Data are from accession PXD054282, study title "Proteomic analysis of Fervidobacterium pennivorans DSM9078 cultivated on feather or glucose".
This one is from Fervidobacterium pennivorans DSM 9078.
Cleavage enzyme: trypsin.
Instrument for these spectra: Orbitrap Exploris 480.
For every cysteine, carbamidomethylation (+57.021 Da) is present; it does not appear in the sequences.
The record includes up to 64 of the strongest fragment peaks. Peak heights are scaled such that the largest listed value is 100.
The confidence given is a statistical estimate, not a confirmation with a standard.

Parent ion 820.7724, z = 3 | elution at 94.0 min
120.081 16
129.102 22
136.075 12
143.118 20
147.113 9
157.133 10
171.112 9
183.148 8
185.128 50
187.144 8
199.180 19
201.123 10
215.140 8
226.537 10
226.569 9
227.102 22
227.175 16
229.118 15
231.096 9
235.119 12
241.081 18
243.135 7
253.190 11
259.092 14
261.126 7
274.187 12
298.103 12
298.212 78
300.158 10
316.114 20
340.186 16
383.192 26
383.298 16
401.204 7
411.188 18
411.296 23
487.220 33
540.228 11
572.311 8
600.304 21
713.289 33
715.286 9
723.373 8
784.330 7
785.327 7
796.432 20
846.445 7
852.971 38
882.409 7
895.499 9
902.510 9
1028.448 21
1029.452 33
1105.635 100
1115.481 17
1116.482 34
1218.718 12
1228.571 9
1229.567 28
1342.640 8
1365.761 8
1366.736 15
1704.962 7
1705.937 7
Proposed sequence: EEGIEVVPEIM[Oxidation]IPLVGHVNELK (prob. 0.90)
Calculated mass: 2459.2982 Da | Mass error: -1.1 ppm | Bond coverage: 10 of 21 | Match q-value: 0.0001 | Order not shown by the fragments: I4-V6, P8-I10, P13-L14, G16-L21
Fragment ions:
129.102	y(1)-H2O
147.113	y(1)
231.096	a(2)
241.081	b(2)-H2O
259.092	b(2)
298.103	b(3)-H2O
316.114	b(3)
340.186	internal PEI
411.188	b(4)-H2O
487.220	internal PEIM[Oxidation]
540.228	b(5)-H2O
600.304	internal PEIM[Oxidation]I
796.432	y(7)
852.971	y(15)^2+
895.499	y(8)
902.510	y(16)^2+
1105.635	y(10)
1218.718	y(11)
1365.761	y(12)